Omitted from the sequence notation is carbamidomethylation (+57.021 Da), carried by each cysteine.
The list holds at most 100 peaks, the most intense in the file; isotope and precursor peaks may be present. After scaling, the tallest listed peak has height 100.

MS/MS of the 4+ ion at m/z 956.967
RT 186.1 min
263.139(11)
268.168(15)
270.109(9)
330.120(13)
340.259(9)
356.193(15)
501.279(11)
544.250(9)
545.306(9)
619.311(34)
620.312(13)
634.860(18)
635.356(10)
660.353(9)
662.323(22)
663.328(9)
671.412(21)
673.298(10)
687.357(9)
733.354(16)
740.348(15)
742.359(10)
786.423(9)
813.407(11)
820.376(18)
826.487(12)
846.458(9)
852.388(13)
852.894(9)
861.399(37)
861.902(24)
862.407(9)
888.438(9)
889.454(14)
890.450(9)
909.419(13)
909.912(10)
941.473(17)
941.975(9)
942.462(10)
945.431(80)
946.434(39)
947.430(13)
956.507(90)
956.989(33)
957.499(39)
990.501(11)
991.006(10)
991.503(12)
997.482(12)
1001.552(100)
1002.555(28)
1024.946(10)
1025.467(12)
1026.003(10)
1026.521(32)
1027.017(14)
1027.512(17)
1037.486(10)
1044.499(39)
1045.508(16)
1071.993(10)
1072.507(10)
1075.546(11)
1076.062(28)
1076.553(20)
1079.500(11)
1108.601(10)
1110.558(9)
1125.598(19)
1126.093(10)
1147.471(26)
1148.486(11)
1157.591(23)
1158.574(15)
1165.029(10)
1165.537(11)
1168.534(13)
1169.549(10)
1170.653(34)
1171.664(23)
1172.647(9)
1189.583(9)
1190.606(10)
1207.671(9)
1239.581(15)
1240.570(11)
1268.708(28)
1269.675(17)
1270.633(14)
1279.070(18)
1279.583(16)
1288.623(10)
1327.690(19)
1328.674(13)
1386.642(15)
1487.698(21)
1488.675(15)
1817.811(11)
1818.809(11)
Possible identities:
1. YVELSKDEDFPHELDPLDGELDPGLPSTEDVILK (0.90)
PTMs: none | Molecular formula: C171H262N38O61 | Matched intensity: 19% | Backbone bonds with an ion: 8 of 33 | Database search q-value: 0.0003 | Protein: GIT ArfGAP 1 (GIT1, H0Z7L0) | Order taken from the database: Y1-V2, E3-D7, E8-D9, F10-D15, P16-D18, G19-E20, L21-D22, P23-L25, P26-K34
Peaks accounted for: 263.139 b2; 268.168 int(PGL); 270.109 int(DPG); 501.279 y9^2+; 634.860 y12^2+; 635.356 y12^2+ isotope; 909.419 b15^2+; 997.482 y27^3+; 1001.552 y9; 1002.555 y9 isotope; 1071.993 b18^2+; 1079.500 b9; 1165.029 b20^2+; 1165.537 b20^2+ isotope; 1268.708 y12; 1279.070 b22^2+; 1817.811 b15; 1818.809 b15 isotope

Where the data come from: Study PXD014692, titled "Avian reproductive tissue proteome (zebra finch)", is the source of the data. The sample is from Taeniopygia guttata. Sample details: run type: fraction series; extract: RIPA buffer protein extract, SDS-PAGE in-gel tryptic digest. Proteins were proteolysed with trypsin. Tandem mass spectra were obtained on Q Exactive by means of HCD fragmentation.